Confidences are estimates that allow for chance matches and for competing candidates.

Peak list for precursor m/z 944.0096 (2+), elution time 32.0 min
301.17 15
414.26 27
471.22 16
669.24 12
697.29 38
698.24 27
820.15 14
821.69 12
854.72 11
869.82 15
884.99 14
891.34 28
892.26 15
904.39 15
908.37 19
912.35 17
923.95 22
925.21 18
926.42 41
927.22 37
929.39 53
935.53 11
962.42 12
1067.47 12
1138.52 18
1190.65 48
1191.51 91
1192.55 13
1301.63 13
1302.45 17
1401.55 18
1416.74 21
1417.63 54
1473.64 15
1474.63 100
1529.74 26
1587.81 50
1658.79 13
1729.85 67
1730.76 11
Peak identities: 891.34 -> y8+, 962.42 -> y9+ +A, 1190.65 -> y11+ +PM, 1416.74 -> y13+ +PE, 1473.64 -> y14+ +G, 301.17 -> b1+ +[TMT6plex]-A, 414.26 -> b2+ +L, 471.22 -> b3+ +G, 697.29 -> b5+ +PE, 1067.47 -> b9+, 1138.52 -> b10+ +A, 1301.63 -> b11+ +Y, 1302.45 -> y12-NH3+, 908.37 -> b7-NH3+, 669.24 -> a5+, 892.26 -> y8+ M+1
Peptide call: [TMT6plex]-ALGPEPMAAAYVQPSR
Confidence: confident
Other possibilities: none
Molecular formula: C81[13C]4H136N21[15N]O24S | Monoisotopic mass: 1885.9923 Da | Precursor error: +6.5 ppm | Share of listed intensity explained: 30% | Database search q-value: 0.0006 | From protein: Glycine--tRNA ligase alpha subunit (glyQ, P67026) | Location: 48-63 | Taxon: Escherichia coli | Residues whose order the peaks leave open: P4-E5, P6-M7, V12-R16

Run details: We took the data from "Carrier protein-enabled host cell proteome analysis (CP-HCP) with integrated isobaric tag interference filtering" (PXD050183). The sample originates from Escherichia coli. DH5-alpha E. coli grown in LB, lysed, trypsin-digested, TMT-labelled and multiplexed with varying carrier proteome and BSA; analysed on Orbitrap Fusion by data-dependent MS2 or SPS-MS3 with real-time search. Experimental condition: strain: DH5-alpha; material: cell lysate digest; medium: LB broth. Proteolytic enzyme: trypsin. Fragmentation was carried out by CID, with Orbitrap Fusion as the instrument. Fragments were measured at unit resolution, so match them within 0.5 m/z.